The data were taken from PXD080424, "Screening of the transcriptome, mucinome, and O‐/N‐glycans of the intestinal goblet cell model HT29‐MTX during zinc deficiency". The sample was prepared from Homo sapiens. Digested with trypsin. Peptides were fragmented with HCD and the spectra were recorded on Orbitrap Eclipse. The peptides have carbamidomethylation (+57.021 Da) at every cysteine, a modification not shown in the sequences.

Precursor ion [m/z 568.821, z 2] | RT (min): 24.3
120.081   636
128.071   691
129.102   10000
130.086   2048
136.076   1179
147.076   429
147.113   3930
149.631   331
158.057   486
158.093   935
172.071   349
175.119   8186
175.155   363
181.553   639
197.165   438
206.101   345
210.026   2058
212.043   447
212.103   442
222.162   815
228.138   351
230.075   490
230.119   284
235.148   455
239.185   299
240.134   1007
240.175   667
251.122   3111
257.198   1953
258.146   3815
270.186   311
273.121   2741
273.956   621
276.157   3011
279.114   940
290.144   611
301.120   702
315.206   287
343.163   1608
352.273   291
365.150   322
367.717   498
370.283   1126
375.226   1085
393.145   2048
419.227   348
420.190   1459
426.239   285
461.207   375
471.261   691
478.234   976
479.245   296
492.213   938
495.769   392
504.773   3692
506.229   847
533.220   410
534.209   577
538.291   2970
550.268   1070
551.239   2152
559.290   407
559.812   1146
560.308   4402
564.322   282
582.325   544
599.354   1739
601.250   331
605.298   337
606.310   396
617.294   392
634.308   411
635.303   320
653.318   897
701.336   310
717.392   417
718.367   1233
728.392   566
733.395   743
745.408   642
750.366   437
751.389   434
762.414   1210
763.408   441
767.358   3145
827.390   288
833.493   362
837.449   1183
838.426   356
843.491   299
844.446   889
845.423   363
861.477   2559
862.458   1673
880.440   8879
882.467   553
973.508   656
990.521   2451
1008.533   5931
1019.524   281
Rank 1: KKINDYVEK
Estimated confidence: very strong, 99%
Mods: none; Theoretical neutral mass: 1135.6237 Da; Intensity explained: 60%; Bonds covered: 8 of 8; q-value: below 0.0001; Source protein: Alpha-1-antiproteinase (SERPINA1, P34955); Residues: 177-185; Organism: Bos taurus; Precursor neutral mass: 1135.627 Da; Order not fixed by the main ion series: none
Peak assignments:
y(1)	147.113
y(2)	276.157
y(3)	375.226
y(4)	538.291
y(5)	653.318
y(6)	767.358
y(7)	880.440
y(8)	1008.533
y(8)++	504.773
b(2)	257.198
b(3)	370.283
b(5)	599.354
b(6)	762.414
b(7)	861.477
b(8)	990.521
b(8)++	495.769
y(1)-H2O	129.102
y(1)-NH3	130.086
y(2)-H2O	258.146
y(5)-H2O	635.303
b(2)-H2O	239.185
b(2)-NH3	240.175
b(3)-H2O	352.273
b(5)-NH3	582.325
b(7)-NH3	844.446
b(8)-NH3	973.508
a(7)	833.493
precursor-H2O++	559.812
precursor-NH3++	560.308
internal IND	343.163
internal NDY	393.145
internal KIND	471.261
internal NDYV	492.213
internal INDY	506.229
immonium Y	136.076